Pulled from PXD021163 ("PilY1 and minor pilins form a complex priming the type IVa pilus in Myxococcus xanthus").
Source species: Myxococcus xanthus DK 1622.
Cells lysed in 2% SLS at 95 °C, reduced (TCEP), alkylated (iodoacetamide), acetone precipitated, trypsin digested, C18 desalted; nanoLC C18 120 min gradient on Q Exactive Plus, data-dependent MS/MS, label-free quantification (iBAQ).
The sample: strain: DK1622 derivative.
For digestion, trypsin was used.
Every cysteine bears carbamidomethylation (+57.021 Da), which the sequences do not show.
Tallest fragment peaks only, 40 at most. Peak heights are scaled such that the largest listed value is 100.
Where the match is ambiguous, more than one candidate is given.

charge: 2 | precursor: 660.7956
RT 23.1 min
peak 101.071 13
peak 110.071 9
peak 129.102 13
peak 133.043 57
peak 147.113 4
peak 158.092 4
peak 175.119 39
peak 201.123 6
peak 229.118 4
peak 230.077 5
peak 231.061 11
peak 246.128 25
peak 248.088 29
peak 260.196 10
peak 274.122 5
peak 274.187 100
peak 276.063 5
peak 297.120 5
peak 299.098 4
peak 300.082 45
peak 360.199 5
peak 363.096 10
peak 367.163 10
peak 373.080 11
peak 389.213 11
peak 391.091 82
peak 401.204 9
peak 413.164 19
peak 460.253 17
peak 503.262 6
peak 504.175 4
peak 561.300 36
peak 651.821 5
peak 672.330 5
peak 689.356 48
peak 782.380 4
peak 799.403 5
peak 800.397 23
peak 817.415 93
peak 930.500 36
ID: DN(+0.98)CIQQTADVR (confidence 0.98)
Modifications: deamidation on N2
Molecular formula: C51H85N17O22S
Precursor mass error: -0.7 ppm
Intensity explained: 74%
Bond coverage: 9 of 10
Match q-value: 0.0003
Protein match: Uncharacterized protein (MXAN_3776, Q1D5W5)
Observed mass: 1319.577 Da
Residues the ladder does not order: D1-N2
Peak assignments:
101.071 imm(Q)
133.043 imm(C(cam))
158.092 y1-NH3
175.119 y1
231.061 b2
246.128 internal-CI-CO
274.122 internal-CI
274.187 y2
276.063 internal-N(+0.98)C
363.096 a3
373.080 b3-H2O
389.213 y3
391.091 b3
460.253 y4
504.175 b4
561.300 y5
672.330 y6-NH3
689.356 y6
799.403 y7-H2O
817.415 y7
930.500 y8